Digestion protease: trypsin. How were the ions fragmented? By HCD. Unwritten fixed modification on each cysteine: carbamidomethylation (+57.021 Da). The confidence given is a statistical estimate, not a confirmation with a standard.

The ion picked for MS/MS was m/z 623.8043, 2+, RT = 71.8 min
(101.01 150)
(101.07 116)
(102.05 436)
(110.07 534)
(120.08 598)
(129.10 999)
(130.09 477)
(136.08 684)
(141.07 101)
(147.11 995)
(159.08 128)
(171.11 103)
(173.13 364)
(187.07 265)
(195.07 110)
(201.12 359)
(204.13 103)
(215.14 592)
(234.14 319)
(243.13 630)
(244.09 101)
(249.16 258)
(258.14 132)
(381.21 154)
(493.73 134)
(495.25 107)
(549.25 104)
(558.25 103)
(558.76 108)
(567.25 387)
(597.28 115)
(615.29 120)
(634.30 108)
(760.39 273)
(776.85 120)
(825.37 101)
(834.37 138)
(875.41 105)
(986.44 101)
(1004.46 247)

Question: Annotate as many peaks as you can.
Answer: imm E (102.05) | imm H (110.07) | imm F (120.08) | y1-H2O (129.10) | y1-NH3 (130.09) | y1 (147.11) | a2 (215.14) | y2 (234.14) | b2 (243.13) | y3 (381.21) | y8-H2O(2+) (493.73) | y9-H2O(2+) (558.25) | y9(2+) (567.25) | precursor-NH3(2+) (615.29) | y6 (760.39) | y7 (875.41) | y8-H2O (986.44) | y8 (1004.46)

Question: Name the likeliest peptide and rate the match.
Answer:
1. LEEN[Deamidated]HELFSK - 90%

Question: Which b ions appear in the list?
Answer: b2.